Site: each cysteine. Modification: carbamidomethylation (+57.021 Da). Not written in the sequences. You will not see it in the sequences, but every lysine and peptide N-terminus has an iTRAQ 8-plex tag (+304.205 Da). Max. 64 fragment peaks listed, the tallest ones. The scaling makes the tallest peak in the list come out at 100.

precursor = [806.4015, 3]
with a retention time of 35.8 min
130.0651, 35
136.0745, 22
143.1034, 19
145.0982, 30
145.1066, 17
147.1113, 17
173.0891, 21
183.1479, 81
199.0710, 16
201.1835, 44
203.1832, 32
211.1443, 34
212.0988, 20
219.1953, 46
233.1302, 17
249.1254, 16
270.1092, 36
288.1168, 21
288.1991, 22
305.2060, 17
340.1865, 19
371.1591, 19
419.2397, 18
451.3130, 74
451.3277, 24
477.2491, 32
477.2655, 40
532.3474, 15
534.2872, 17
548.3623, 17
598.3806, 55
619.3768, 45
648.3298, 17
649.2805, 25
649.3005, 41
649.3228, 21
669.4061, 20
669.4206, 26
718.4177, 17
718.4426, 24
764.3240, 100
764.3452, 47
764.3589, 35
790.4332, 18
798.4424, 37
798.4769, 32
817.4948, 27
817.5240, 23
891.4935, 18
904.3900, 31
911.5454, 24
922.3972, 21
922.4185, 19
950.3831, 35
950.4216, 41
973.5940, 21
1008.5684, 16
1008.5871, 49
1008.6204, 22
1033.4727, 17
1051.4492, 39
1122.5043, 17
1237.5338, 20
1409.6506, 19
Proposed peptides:
1. GDGDN[Deamidated]WTADTAPIEAFK - confident, 99%
Modified residues: deamidation on N5; Monoisotopic mass: 2416.2008 Da; Mass error: -7.5 ppm; Matched intensity: 34%; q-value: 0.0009; Order not shown by the fragments: G1-D2, T10-A11
Matched peaks:
* 451.3130 = y1
* 598.3806 = y2
* 1008.5871 = y6
* 764.3452 = b5
* 649.3005 = b4
* 950.4216 = b6
* 477.2655 = b2
* 1051.4492 = b7
* 270.1092 = internal-TAD-H2O
* 798.4769 = y4
* 669.4206 = y3
* 911.5454 = y5
* 288.1168 = internal-TAD
* 1237.5338 = b9
* 922.4185 = a6
* 340.1865 = internal-PIE
* 1033.4727 = b7-H2O
* 534.2872 = b3
* 1122.5043 = b8

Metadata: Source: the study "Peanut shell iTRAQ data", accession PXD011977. Taxonomy: Arachis hypogaea. The sample: run type: fraction series; material: shell; extract: high-pH reversed-phase peptide fraction; itraq channels: mixed treatment conditions. The protease here was trypsin. Acquisition was done on TripleTOF 5600.